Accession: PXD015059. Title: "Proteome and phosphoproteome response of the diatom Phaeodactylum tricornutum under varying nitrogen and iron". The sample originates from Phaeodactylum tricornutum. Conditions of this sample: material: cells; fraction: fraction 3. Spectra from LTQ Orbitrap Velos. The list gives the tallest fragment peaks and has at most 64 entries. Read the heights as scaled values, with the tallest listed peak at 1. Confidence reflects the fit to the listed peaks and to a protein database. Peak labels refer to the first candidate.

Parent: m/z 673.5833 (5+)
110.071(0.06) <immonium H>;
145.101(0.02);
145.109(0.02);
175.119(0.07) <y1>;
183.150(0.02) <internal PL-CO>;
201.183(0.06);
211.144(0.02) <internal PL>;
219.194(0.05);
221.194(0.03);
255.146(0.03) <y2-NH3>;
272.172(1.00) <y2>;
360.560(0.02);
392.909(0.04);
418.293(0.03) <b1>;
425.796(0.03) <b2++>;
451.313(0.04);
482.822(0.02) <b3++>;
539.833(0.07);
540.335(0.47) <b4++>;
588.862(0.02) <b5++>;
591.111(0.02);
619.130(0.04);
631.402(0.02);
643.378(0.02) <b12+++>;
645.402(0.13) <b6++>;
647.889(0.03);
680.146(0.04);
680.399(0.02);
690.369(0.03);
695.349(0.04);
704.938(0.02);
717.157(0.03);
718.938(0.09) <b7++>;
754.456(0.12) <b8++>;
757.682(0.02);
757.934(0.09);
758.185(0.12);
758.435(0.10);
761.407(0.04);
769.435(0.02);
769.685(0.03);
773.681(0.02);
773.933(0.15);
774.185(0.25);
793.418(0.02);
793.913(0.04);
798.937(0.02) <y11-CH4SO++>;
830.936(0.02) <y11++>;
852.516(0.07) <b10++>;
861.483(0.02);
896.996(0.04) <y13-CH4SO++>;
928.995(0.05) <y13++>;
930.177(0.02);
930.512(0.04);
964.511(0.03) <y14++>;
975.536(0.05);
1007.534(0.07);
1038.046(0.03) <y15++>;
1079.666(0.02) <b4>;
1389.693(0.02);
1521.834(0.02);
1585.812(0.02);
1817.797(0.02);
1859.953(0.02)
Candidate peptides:
- [iTRAQ8plex]-IK[iTRAQ8plex]NDPLFAPVHSK[iTRAQ8plex]LDEM[Oxidation]IDPR	near certain, 99%
Theoretical neutral mass: 3362.8789 Da | Mass error: +0.4 ppm | Bond coverage: 12 of 20 | Observed mass: 3362.880 Da | Stretches of unproven order: P9-V10, H11-S12, K13-D19